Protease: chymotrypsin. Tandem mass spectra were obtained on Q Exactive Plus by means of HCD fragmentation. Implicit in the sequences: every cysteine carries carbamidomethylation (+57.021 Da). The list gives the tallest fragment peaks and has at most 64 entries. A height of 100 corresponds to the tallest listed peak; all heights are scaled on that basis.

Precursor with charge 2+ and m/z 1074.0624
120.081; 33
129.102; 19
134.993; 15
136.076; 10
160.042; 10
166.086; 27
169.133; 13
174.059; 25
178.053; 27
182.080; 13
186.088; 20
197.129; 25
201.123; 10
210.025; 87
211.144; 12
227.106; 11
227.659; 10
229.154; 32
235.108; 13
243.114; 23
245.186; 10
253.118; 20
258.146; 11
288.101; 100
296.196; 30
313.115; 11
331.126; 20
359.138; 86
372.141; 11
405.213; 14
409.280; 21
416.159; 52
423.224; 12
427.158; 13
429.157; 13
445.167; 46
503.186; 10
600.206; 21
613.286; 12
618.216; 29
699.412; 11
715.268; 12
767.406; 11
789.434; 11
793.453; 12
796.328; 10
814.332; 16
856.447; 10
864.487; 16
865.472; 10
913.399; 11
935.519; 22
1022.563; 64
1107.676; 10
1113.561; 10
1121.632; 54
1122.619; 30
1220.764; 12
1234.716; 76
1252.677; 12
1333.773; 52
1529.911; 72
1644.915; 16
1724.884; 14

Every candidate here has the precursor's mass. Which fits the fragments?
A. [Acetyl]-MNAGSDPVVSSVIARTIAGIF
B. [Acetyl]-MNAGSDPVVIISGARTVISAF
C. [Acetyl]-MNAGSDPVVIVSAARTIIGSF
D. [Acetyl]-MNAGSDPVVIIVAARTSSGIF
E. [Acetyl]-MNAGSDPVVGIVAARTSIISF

C, peptide [Acetyl]-MNAGSDPVVIVSAARTIIGSF.

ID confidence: near certain, 99%
Interpreted peaks:
* 120.081 = F immonium
* 166.086 = y1
* 169.133 = PV-CO internal
* 174.059 = b1
* 186.088 = NA internal
* 197.129 = PV internal
* 235.108 = y2-H2O
* 253.118 = y2
* 258.146 = VSA internal
* 288.101 = b2
* 296.196 = PVV internal
* 331.126 = AGSD internal
* 359.138 = b3
* 405.213 = y4-H2O
* 409.280 = PVVI internal
* 416.159 = b4
* 423.224 = y4
* 503.186 = b5
* 600.206 = b6-H2O
* 618.216 = b6
* 715.268 = b7
* 793.453 = y7
* 796.328 = b8-H2O
* 814.332 = b8
* 864.487 = y8
* 913.399 = b9
* 935.519 = y9
* 1022.563 = y10
* 1121.632 = y11
* 1234.716 = y12
* 1333.773 = y13
* 1529.911 = y15
* 1644.915 = y16
* 1724.884 = b17